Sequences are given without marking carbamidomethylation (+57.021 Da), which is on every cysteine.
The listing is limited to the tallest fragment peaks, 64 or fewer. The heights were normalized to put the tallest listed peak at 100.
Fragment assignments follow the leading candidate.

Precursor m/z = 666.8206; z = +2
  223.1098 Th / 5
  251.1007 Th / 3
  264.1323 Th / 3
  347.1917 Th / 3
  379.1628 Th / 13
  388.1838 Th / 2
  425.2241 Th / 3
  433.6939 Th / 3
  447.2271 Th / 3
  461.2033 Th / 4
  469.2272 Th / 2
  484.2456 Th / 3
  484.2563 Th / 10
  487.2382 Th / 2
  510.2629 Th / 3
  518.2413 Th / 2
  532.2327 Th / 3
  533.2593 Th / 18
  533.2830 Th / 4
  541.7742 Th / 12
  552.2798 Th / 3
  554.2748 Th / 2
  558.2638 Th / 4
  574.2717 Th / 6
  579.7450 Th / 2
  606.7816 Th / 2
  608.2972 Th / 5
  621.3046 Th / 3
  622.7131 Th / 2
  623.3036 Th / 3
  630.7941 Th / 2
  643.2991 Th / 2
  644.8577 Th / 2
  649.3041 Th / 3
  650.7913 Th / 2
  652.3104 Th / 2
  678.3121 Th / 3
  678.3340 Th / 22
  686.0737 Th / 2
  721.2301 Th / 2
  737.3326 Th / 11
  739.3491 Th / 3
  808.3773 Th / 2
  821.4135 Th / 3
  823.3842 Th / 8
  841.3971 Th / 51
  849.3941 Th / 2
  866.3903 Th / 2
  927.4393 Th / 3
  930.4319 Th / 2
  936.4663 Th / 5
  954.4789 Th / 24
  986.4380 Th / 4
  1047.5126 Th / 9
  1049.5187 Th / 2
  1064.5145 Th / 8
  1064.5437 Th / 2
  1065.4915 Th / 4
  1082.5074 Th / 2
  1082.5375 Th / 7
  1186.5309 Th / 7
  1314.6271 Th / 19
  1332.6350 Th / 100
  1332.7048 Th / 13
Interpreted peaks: 347.19: y3+, 484.26: y4+, 621.30: y5+, 678.33: y6+, 841.40: y7+, 954.48: y8+, 1082.54: y9+, 541.77: y9++, 623.30: y10++, 251.10: b2+, 379.16: b3+, 849.39: b7+, 986.44: b8+, 1186.53: b10+, 823.38: y7-H2O+, 936.47: y8-H2O+, 469.23: y8-NH3++, 1064.51: y9-H2O+, 533.26: y9-NH3++, 223.11: a2+, 1332.64: parent+
Candidate sequences:
1. SYQLYGHHEAK - high
Elemental formula: C60H85N17O18; Calculated mass: 1331.6258 Da; Intensity explained: 66%; Protein match: 2-oxoglutarate dehydrogenase, mitochondrial (XAT740_LOCUS45449, A0A815Z6U6); Observed mass: 1331.627 Da; Stretches of unproven order: E9-A10

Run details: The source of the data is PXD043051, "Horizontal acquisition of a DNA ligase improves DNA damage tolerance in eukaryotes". Species of origin: Adineta vaga. Conditions of this sample: material: whole animal soluble protein extract. Protease for the digest: trypsin. Instrument for these spectra: timsTOF Pro.